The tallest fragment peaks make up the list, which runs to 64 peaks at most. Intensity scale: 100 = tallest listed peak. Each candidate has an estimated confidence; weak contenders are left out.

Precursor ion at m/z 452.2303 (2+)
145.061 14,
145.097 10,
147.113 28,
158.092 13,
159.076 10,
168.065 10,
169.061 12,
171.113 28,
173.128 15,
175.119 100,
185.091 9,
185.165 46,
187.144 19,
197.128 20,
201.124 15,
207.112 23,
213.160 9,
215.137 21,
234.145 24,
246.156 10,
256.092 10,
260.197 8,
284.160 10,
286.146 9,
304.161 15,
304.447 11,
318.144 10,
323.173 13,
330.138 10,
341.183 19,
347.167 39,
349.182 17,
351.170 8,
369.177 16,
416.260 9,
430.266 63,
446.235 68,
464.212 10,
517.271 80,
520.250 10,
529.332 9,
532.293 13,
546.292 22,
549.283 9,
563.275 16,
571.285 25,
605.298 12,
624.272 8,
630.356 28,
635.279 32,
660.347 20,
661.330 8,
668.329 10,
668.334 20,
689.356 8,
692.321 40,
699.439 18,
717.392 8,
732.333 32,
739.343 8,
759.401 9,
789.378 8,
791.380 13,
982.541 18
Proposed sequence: EGSLAVGDR
Reliability: 0.99
Alternatives: none in contention
Calculated monoisotopic mass: 902.4458 Da; Precursor mass error: +0.3 ppm; Matched intensity: 31%; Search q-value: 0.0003; Residues the ladder does not order: E1-G2, G7-D8
Peak labels:
158.092 → y1-17
159.076 → a2
169.061 → b2-18
175.119 → y1
256.092 → b3-18
330.138 → y3-17
347.167 → y3
369.177 → b4-18
446.235 → y4
517.271 → y5
630.356 → y6
717.392 → y7

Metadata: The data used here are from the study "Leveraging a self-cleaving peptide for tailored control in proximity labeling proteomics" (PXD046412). Sampled organism(s): Homo sapiens. Conditions of this sample: material: cells; extract: streptavidin pull-down of biotinylated proteins. Digestion enzyme: trypsin. Instrument used: Q Exactive HF. Peaks come from MaxQuant's processed lists, in which most multiply charged fragments are given as 1+.